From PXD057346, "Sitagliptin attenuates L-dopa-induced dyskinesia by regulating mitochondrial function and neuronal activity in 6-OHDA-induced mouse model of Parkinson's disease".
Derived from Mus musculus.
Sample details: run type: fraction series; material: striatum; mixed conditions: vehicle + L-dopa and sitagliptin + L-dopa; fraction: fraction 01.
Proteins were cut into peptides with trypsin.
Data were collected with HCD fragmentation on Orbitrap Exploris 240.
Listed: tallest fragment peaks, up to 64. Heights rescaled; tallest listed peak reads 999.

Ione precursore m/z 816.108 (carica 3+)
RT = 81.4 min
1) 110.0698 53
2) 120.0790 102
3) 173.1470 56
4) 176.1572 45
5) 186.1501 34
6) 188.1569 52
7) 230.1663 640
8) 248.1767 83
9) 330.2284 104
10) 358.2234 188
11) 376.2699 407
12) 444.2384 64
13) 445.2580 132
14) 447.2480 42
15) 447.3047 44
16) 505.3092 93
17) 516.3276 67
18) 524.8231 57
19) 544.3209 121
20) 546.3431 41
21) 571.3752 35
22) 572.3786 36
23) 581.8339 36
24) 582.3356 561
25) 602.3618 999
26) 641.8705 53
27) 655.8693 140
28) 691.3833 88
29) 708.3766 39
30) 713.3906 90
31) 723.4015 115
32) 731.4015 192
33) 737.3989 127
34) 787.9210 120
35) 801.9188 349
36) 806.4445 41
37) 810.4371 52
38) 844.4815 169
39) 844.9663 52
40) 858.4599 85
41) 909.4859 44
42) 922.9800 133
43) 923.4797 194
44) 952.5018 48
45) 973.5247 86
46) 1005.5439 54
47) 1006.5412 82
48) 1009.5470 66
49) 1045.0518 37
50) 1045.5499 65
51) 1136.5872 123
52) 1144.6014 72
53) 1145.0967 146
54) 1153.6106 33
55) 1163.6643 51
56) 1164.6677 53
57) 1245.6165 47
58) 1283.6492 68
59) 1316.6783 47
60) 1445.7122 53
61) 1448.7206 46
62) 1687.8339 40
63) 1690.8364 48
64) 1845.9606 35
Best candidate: (+229.16)-QSVFK(+229.16)DFYELEPEK(+229.16) - 99%
Chemical formula: C106[13C]12H179N20[15N]3O32
Share of listed intensity explained: 75%
From protein: Glycogen phosphorylase, brain form (Pygb, Q8CI94)
Observed mass: 2445.302 Da
Assignments:
Imm-F 120.0790
intact tag 230.1663
a1 330.2284
b1 358.2234
y1 376.2699
b2 445.2580
y2 505.3092
a3 516.3276
b5++ 524.8231
b3 544.3209
b6++ 582.3356
y3 602.3618
b7++ 655.8693
b4 691.3833
y4-H2O 713.3906
y4 731.4015
b8++ 737.3989
b9++ 801.9188
precursor-NH3+++ 810.4371
y5 844.4815
b10++ 858.4599
b11++ 922.9800
b11++ isotope 923.4797
y6 973.5247
y13++ 1045.0518
y13++ isotope 1045.5499
y7 1136.5872
b6 1163.6643
b6 isotope 1164.6677
y8 1283.6492